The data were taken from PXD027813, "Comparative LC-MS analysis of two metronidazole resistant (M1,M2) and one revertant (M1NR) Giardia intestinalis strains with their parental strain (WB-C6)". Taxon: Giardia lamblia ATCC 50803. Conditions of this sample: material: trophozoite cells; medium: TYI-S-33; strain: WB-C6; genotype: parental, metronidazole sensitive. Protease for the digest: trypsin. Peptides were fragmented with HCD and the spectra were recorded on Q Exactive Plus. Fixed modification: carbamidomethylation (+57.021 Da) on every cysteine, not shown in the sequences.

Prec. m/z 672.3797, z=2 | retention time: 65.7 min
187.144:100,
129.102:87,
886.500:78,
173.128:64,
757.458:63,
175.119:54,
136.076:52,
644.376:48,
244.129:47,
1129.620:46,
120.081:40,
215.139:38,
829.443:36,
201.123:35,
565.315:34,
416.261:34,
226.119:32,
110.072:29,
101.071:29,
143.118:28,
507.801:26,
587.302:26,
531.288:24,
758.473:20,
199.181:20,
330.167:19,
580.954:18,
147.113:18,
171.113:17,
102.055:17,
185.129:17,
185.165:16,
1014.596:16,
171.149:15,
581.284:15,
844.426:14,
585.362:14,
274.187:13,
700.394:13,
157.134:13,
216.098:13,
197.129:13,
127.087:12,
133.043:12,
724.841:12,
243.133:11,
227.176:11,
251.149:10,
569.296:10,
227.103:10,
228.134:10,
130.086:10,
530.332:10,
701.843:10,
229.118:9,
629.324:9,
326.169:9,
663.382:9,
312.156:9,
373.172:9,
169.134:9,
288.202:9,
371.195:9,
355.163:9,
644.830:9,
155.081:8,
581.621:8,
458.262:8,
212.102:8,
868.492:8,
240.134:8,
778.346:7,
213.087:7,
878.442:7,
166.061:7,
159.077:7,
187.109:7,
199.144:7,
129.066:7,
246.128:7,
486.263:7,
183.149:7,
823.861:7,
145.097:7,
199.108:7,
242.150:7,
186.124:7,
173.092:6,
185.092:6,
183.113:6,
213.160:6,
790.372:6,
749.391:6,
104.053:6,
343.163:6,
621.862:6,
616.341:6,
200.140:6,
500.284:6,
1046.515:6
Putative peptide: TLDKEILDQIR, probability 99%
Mods: none | Formula: C58H102N16O20 | Theoretical neutral mass: 1342.7456 Da | Error: -0.6 ppm | Intensity explained: 41% | Bond coverage: 10 of 10 | Neutral mass: 1342.745 Da | Termini: one end was not made by the enzyme | Order taken from the database: none
Peak labels: 101.071 (Imm-Q) | 102.055 (Imm-E) | 175.119 (y1) | 187.144 (a2) | 197.129 (b2-H2O) | 215.139 (b2) | 288.202 (y2) | 312.156 (b3-H2O) | 330.167 (b3) | 355.163 (int(DKE-H2O)) | 373.172 (int(DKE)) | 416.261 (y3) | 458.262 (b4) | 507.801 (y8^2) | 531.288 (y4) | 565.315 (y9^2) | 569.296 (b5-H2O) | 587.302 (b5) | 621.862 (y10^2) | 644.376 (y5) | 700.394 (b6) | 757.458 (y6) | 868.492 (y7-H2O) | 886.500 (y7) | 1014.596 (y8) | 1129.620 (y9)